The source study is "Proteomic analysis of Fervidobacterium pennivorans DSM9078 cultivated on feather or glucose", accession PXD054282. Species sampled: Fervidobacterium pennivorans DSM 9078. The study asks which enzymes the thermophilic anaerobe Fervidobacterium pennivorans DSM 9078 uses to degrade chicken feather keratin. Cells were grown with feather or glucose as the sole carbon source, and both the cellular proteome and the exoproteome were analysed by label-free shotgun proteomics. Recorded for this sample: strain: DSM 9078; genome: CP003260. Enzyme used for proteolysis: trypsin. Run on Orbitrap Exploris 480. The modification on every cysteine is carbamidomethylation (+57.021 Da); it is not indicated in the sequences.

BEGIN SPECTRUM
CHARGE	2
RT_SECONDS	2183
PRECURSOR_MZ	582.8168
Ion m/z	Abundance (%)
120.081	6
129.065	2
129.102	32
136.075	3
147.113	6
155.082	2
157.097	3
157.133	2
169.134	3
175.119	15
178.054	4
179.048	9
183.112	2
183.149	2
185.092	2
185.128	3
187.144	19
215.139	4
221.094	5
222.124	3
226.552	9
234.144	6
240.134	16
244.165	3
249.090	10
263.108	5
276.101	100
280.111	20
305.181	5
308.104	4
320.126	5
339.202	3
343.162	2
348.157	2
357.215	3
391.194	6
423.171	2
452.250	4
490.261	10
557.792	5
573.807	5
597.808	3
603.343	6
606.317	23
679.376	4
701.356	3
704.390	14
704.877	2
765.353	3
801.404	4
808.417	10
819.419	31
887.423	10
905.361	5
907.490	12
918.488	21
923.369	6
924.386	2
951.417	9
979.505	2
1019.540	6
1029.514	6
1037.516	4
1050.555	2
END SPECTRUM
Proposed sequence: EKVENLFASK
Assignment confidence: probable
Modifications: none; Monoisotopic mass: 1163.6186 Da; Precursor mass error: +0.4 ppm; Explained intensity: 21%; Backbone bonds with an ion: 7 of 9; Stretches of unproven order: E1-K2, N5-L6
Identified fragments: 120.08 [imm F]; 129.10 [y1-H2O]; 147.11 [y1]; 234.14 [y2]; 240.13 [b2-H2O]; 305.18 [y3]; 339.20 [b3-H2O]; 357.22 [b3]; 452.25 [y4]; 573.81 [precursor-H2O^2]; 679.38 [y6]; 808.42 [y7]; 907.49 [y8]
Probable co-eluting peptide: M(+15.99)TVDTIVSER, charge 2, m/z 583.79; its peaks: 175.12 [y1]; 249.09 [b2]; 348.16 [b3]; 391.19 [y3]; 490.26 [y4]; 603.34 [y5]; 704.39 [y6]; 819.42 [y7]; 918.49 [y8]; 1019.54 [y9]